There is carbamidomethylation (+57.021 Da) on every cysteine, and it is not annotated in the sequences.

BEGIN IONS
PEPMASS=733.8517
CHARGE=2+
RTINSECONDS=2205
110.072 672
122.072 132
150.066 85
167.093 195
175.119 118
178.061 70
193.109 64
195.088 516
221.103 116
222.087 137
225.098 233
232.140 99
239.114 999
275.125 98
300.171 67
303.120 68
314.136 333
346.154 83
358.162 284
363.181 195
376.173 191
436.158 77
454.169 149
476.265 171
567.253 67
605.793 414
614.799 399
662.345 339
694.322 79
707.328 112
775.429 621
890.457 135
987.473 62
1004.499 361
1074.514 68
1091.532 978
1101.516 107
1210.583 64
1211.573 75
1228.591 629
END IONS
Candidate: THHSNDIWIMGR
Est. probability: 99%
PTMs: none | Formula: C63H95N21O18S | Calculated mass: 1465.6885 Da | Precursor error: +0.3 ppm | Explained intensity: 79% | Bonds covered: 10 of 11 | From protein: Purine nucleoside phosphorylase LACC1 (LACC1, Q8IV20) | Position in protein: 248-259 | Neutral mass: 1465.689 Da
Peak identities:
y1 +R 175.119
y2 +G 232.140
y3 +M 363.181
y4 +I 476.265
y5 +W 662.345
y6 +I 775.429
y7 +D 890.457
y8 +N 1004.499
y9 +S 1091.532
y10 +H 1228.591
y10(2+) 614.799
b2 +TH 239.114
b3 +H 376.173
y3-NH3 346.154
y8-NH3 987.473
y9-NH3 1074.514
y10-H2O 1210.583
y10-NH3 1211.573
y10-H2O(2+) 605.793
b2-H2O 221.103
b3-H2O 358.162
int(HS) 225.098
int(HH) 275.125
int(IW) 300.171
int(HSND) 454.169
immonium H 110.072

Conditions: The sample was sourced from Homo sapiens. The proteins were cleaved with trypsin. For these spectra the fragmentation method was HCD.